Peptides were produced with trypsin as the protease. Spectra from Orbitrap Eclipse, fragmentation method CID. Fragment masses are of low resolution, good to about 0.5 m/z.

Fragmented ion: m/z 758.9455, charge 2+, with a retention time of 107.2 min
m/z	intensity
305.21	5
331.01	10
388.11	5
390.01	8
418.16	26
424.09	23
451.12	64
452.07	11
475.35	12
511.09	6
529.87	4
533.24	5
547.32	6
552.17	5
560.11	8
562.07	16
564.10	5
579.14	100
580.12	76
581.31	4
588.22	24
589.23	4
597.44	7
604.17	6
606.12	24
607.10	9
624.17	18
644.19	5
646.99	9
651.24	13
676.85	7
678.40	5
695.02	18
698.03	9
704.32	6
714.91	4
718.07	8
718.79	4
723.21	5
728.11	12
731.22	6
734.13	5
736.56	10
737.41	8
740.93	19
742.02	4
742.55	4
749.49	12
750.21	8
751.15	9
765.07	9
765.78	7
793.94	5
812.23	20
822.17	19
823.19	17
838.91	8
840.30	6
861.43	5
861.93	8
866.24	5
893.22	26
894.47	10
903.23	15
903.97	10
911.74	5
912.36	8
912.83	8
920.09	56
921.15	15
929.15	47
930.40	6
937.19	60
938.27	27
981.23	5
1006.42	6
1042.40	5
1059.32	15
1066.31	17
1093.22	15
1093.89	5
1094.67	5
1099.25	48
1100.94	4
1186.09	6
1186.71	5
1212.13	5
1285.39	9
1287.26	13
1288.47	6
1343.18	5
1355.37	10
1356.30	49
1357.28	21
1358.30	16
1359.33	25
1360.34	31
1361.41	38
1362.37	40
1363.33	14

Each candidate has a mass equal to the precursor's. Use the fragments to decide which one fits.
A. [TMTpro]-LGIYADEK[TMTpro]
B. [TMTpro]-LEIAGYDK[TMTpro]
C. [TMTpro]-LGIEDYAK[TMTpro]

Pick A, [TMTpro]-LGIYADEK[TMTpro]. How many b and y ions match? 13 for A, 6 for B and 8 for C.

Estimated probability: 0.99
Labelled peaks:
ion	m/z
a1	390.01
b1	418.16
y1	451.12
y1 13C	452.07
a3	560.11
y2-H2O	562.07
b3	588.22
b3 13C	589.23
y3	695.02
a4	723.21
precursor-H2O 2+	749.49
b4	751.15
b5	822.17
y5	929.15
b6	937.19
b6 13C	938.27
y6	1042.40
b7	1066.31
y7	1099.25